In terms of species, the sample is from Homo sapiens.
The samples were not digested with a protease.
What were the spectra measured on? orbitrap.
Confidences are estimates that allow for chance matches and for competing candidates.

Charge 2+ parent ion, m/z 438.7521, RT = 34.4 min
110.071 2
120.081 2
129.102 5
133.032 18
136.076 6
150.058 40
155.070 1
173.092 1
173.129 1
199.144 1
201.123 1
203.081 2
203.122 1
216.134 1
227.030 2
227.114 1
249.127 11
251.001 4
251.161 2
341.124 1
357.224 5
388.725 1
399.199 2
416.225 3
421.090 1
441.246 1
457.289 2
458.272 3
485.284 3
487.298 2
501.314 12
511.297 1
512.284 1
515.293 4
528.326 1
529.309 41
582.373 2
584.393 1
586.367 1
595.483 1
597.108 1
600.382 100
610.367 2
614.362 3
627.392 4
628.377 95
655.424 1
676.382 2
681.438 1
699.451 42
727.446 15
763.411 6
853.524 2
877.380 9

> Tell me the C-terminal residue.
The residue is methionine (M).

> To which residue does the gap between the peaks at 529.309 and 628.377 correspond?
The residue mass of valine (V) is 99.068, which matches the gap of 99.068.

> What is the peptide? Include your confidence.
ISRTAVVM [99%]

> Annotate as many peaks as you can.
150.06 (y1), 173.09 (TA internal), 173.13 (a2), 199.14 (VV internal), 201.12 (b2), 249.13 (y2), 357.22 (b3), 416.23 (SRTA internal), 441.25 (b4-NH3), 458.27 (b4), 501.31 (a5), 511.30 (b5-H2O), 512.28 (b5-NH3), 529.31 (b5), 600.38 (a6), 610.37 (b6-H2O), 628.38 (b6), 676.38 (y6), 699.45 (a7), 727.45 (b7), 763.41 (y7)